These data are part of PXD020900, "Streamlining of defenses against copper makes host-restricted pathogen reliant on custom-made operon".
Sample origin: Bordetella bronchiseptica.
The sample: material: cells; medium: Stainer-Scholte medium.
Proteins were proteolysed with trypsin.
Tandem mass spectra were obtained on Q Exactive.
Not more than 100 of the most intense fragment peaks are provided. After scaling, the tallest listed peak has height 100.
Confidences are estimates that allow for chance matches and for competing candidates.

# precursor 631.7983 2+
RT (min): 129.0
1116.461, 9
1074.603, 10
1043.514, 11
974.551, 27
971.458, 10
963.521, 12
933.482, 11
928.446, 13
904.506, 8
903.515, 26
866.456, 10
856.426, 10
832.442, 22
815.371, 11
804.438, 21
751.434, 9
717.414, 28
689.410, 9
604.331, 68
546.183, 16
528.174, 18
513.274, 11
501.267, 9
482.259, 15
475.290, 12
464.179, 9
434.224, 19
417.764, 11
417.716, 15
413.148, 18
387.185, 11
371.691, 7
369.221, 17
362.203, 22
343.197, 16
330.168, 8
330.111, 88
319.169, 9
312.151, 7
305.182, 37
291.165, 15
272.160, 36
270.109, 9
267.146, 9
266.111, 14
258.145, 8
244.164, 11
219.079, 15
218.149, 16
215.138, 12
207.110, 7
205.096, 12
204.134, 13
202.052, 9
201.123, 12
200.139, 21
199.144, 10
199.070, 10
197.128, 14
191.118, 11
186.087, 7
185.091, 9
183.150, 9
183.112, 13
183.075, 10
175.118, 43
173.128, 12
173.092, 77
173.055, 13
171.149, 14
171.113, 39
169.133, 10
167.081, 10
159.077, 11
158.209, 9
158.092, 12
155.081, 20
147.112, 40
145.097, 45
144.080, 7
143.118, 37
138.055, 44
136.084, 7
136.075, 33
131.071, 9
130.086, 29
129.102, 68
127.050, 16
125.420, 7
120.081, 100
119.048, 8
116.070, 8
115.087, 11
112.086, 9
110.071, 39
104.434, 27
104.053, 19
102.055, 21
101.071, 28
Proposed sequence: (-17.03)-QAM(+15.99)TDIGLESAK - 99%
PTMs: cyclisation to pyroglutamate on the N-terminus and oxidation on M3; Calculated monoisotopic mass: 1261.5860 Da; Precursor error: -3.1 ppm; Precursor neutral mass: 1261.582 Da
Peak identities: Q immonium (101.071) | E immonium (102.055) | M immonium (104.053) | y1-H2O (129.102) | y1-NH3 (130.086) | y1 (147.112) | a2 (155.081) | b2 (183.075) | y2-H2O (200.139) | y2-NH3 (201.123) | y2 (218.149) | b3-CH4SO (266.111) | y3 (305.182) | b3 (330.111) | internal TDIG (387.185) | b4-H2O (413.148) | y4 (434.224) | b5-H2O (528.174) | b5 (546.183) | y6 (604.331) | y7 (717.414) | y8 (832.442) | y9 (933.482)